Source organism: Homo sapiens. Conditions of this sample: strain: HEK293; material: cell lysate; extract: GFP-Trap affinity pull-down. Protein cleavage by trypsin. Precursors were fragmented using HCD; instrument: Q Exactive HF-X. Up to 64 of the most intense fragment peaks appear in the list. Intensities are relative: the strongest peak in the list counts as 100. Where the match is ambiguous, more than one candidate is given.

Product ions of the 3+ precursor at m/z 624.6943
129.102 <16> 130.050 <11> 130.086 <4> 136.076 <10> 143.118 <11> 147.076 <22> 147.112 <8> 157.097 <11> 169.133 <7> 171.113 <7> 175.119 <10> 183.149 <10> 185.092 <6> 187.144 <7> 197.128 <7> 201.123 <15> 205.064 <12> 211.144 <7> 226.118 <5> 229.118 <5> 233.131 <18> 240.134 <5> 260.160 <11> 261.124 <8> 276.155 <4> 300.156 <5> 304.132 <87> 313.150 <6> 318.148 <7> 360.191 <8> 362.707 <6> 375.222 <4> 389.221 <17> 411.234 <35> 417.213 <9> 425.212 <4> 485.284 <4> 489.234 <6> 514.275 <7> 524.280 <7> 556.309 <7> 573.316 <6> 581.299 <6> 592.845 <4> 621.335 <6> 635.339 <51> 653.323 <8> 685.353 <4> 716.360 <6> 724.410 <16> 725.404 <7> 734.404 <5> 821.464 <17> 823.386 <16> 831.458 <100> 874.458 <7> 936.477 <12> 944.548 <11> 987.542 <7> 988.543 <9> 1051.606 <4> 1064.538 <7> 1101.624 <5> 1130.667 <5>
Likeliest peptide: GLEINSKPVLPPINPQR (0.90)
Modified residues: none | Theoretical neutral mass: 1871.0629 Da | Intensity explained: 16% | Cleavages seen: 7 of 16 | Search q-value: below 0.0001 | Taxon: Homo sapiens | Neutral mass: 1871.061 Da
Fragment assignments: [(143.118, "a2"), (171.113, "b2"), (175.119, "y1"), (300.156, "b3"), (362.707, "y6 2+"), (411.234, "y7 2+"), (514.275, "y4"), (724.410, "y6"), (821.464, "y7"), (1051.606, "b10"), (1130.667, "y10")]
Probable second peptide in the scan: SPQLSDFGLER, charge 2, m/z 624.82; its peaks: b2 185.092, b3 313.150, y5 621.335, y8 936.477, y9 1064.538